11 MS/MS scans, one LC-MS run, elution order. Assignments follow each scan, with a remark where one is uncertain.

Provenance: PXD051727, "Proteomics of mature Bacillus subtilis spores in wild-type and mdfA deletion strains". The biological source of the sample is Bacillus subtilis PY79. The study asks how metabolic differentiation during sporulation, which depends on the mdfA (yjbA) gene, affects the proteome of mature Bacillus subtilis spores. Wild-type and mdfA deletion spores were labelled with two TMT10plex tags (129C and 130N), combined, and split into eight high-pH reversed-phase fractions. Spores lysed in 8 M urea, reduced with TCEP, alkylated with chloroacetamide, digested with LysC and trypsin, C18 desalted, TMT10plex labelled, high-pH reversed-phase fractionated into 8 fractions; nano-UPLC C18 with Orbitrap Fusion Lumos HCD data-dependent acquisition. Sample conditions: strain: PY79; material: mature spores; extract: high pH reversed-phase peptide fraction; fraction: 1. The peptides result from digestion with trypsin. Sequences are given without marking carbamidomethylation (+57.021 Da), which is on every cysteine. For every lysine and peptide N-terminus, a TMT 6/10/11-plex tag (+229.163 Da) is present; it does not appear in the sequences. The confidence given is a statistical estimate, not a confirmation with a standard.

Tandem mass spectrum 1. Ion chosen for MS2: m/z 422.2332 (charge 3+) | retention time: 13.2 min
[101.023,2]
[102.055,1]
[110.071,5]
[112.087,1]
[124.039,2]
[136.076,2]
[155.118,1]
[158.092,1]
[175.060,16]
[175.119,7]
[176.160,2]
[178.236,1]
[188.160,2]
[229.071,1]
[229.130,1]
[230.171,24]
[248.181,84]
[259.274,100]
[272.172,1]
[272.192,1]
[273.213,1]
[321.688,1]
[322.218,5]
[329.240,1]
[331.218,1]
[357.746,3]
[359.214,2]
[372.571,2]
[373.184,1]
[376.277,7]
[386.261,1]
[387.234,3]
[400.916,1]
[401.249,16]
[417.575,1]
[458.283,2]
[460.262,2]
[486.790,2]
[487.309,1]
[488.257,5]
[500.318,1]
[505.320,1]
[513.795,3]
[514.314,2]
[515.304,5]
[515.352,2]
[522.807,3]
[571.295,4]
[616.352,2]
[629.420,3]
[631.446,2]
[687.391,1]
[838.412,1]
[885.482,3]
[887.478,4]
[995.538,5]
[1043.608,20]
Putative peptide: no reliable match

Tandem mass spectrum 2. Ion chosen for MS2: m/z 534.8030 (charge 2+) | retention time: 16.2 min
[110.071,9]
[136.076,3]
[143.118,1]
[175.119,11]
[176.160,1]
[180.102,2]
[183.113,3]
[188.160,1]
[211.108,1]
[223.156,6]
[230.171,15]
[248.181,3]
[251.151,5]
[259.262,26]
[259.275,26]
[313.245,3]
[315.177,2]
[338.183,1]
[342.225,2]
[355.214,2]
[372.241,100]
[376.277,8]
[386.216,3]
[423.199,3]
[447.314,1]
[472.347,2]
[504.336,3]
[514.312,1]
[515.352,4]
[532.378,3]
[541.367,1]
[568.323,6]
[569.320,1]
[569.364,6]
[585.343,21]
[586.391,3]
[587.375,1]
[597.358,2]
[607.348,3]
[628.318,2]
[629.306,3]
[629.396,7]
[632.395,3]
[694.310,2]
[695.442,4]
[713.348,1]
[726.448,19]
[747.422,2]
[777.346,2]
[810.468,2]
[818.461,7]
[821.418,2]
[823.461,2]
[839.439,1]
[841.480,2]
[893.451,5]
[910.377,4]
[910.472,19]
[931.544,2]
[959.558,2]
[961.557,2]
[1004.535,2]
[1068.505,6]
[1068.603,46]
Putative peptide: not identified

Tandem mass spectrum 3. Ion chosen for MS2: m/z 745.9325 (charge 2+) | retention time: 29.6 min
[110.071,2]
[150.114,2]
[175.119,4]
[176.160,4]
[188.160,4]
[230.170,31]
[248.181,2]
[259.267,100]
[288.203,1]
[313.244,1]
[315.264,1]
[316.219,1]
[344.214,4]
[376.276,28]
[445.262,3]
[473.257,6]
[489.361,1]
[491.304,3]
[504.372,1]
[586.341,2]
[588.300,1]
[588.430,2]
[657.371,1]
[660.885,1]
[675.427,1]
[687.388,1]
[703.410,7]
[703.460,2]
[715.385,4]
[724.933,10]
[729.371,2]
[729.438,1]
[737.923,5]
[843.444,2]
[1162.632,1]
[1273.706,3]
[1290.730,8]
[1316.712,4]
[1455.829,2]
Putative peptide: unknown

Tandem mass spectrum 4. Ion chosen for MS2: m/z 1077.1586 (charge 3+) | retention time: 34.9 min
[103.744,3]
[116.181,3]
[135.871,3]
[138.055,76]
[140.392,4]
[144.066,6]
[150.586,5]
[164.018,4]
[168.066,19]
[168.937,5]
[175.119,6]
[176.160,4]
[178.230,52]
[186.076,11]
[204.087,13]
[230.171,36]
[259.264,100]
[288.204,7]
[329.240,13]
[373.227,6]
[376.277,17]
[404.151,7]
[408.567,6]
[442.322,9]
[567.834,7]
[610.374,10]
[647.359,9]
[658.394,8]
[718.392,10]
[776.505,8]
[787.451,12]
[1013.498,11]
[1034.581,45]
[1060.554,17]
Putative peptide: not identified

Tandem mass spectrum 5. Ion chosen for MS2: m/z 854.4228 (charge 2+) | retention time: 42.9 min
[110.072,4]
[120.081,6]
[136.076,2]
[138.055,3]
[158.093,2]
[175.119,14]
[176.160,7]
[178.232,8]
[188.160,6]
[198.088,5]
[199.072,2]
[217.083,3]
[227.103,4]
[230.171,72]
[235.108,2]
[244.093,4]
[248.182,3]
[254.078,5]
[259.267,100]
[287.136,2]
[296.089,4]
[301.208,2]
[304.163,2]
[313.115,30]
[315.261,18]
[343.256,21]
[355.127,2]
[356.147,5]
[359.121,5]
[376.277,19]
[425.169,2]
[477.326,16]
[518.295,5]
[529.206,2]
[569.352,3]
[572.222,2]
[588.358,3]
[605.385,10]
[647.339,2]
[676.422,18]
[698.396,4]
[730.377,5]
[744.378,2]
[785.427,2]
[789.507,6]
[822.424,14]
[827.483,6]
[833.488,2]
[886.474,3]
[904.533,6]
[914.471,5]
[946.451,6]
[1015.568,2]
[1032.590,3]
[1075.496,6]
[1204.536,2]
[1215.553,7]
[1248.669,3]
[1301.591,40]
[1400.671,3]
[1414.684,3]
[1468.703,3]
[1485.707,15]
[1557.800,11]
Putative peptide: LPEESEM[Oxidation]ETLER
Estimated probability: 0.90
Alternative assignments: n/a
Peak annotations:
158.093: y1-17
175.119: y1
230.171: whole tag
287.136: y2-17
304.163: y2
315.261: a1
343.256: b1
518.295: y4
569.352: b3
647.339: y5
698.396: b4
730.377: y6-64
785.427: b5
822.424: parent-64^2
886.474: a6
914.471: b6
946.451: y8-64
1075.496: y9-64
1204.536: y10-64
1301.591: y11-64

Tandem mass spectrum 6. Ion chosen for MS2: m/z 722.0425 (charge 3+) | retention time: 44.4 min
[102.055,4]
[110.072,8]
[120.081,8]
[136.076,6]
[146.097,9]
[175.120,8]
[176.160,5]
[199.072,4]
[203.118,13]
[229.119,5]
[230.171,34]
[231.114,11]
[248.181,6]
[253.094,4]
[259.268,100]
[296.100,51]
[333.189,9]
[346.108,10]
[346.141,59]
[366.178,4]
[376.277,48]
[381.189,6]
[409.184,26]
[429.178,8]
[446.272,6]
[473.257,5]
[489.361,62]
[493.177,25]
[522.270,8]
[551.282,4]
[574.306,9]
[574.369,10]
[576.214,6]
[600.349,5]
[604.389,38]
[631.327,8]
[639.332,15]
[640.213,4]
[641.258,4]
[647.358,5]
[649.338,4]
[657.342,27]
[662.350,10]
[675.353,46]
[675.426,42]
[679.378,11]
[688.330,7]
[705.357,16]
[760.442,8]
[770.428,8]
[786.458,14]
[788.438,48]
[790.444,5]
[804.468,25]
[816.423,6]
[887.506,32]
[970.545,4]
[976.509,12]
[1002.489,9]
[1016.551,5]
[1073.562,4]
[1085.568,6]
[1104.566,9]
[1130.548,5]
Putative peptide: no confident match

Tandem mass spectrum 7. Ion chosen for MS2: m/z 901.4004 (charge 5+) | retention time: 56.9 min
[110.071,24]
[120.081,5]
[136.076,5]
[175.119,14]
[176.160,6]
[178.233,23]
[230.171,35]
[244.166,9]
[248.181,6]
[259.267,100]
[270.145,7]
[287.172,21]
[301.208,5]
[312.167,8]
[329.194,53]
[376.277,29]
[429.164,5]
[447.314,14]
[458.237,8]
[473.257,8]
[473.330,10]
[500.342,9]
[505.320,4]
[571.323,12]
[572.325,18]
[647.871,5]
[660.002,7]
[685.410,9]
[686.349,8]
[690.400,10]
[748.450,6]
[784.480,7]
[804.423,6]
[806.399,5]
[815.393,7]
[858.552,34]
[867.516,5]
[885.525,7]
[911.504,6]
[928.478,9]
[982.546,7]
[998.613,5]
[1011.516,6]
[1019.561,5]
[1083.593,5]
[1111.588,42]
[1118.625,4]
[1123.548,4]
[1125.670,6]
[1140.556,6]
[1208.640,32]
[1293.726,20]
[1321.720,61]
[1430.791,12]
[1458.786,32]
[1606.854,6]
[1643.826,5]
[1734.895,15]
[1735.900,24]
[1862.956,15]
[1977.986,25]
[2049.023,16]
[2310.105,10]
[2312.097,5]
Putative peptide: RQPHYAEPIHFEQS[Phospho]AMNVMDDNTMM[Oxidation]EM[Oxidation]LEDLEPGR
Estimated probability: 0.15
Alternative assignments: RQPHYAEPIHFEQS[Phospho]AMNVMDDNTM[Oxidation]MEM[Oxidation]LEDLEPGR - 0.10; RQPHYAEPIHFEQS[Phospho]AMNVMDDNTM[Oxidation]M[Oxidation]EMLEDLEPGR - 0.10; RQPHYAEPIHFEQS[Phospho]AM[Oxidation]NVMDDNTMMEM[Oxidation]LEDLEPGR - 0.10
The fragments leave the site open.
Peak annotations, assuming the first:
110.071: immonium H
120.081: immonium F
136.076: immonium Y
175.119: y1
230.171: whole tag
312.167: y3-17
329.194: y3
458.237: y4
571.323: y5
686.349: y6
748.450: b4
815.393: y7
911.504: b5
928.478: y8
982.546: b6
1011.516: y9-64
1083.593: a7
1111.588: b7
1140.556: y10-64
1208.640: b8
1293.726: a9
1321.720: b9
1430.791: a10
1458.786: b10
1734.895: b12
1735.900: b12 iso1
1862.956: b13
Looks chimeric with: DQVIVTIDGADAK, 2+, precursor 902.02. Ions: y1 376.277, y2 447.314, b2 473.257, b3 572.325, b4 685.410, y5 690.400, b5 784.480, b6 885.525, b7 998.613, y8 1019.561, y9 1118.625

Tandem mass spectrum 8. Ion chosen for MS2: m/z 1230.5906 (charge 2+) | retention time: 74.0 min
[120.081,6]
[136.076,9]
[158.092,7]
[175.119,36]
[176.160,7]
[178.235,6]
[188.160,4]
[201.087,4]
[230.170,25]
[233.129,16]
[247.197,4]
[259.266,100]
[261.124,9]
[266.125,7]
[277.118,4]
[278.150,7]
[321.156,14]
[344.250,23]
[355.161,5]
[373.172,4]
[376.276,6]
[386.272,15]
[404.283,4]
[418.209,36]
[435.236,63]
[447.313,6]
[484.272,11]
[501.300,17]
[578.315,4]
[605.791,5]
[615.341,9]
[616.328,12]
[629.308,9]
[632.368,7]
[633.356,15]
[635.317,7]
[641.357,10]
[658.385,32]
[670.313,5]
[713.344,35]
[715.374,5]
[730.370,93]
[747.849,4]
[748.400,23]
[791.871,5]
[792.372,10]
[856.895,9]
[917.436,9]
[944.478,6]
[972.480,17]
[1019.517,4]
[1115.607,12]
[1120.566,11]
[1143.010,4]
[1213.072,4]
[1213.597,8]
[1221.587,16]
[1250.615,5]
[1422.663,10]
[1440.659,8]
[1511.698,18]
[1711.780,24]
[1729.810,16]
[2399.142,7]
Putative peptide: none found

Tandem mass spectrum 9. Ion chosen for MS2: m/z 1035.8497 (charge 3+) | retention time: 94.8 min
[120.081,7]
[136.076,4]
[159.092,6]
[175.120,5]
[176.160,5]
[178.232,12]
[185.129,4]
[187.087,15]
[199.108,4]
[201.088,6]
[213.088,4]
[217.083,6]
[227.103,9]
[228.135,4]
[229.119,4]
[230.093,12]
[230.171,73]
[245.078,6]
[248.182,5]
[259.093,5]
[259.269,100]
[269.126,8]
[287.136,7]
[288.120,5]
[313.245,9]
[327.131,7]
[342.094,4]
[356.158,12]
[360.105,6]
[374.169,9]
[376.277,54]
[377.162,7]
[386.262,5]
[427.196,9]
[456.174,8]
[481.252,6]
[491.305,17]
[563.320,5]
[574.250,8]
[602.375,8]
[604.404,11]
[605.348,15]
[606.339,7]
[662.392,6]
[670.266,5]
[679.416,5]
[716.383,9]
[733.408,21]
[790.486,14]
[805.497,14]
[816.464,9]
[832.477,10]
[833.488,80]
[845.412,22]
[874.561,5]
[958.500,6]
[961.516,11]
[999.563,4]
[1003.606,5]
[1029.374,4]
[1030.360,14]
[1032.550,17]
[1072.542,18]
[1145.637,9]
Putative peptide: no peptide assigned

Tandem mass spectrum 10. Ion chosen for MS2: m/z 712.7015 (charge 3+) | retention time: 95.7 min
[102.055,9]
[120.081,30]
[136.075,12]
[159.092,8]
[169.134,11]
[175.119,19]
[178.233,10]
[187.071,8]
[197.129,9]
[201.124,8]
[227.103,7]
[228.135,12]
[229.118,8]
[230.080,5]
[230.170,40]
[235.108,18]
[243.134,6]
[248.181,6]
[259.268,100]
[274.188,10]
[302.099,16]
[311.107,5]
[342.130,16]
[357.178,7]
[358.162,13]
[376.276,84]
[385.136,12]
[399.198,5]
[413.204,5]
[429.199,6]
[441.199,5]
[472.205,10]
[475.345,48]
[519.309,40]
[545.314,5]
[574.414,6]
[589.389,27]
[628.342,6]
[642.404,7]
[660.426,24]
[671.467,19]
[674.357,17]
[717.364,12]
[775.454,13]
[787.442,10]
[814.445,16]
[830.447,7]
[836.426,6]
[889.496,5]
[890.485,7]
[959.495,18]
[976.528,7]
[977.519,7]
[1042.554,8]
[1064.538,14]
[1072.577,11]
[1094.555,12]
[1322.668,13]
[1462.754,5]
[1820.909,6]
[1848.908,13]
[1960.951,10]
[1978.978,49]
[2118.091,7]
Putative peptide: SVEELVAGLDS[Phospho]VPENIR
Estimated probability: 0.40
Alternative assignments: TADEALEILM[Oxidation]EADVDVR via the M+1 peak - 0.10
More than one sequence is compatible with the scan.
Peak annotations, assuming the first:
102.055: immonium E
175.119: y1
230.170: whole tag
545.314: b3
628.342: y5
674.357: b4
787.442: b5

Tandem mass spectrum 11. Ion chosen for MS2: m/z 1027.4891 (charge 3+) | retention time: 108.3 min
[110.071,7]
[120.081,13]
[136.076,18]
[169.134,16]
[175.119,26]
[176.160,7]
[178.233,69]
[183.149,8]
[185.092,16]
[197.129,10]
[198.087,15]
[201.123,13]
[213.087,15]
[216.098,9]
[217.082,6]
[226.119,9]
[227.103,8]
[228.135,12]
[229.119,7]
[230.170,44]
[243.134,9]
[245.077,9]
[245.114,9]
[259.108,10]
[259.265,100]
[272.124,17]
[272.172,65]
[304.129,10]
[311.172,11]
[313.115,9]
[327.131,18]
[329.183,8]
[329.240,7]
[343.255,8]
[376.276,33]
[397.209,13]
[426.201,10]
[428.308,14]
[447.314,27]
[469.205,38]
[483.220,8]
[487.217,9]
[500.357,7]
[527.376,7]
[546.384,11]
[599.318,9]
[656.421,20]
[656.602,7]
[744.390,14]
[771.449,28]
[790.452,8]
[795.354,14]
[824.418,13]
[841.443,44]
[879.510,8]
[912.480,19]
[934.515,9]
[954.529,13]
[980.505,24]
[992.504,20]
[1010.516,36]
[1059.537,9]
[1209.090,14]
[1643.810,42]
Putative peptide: none found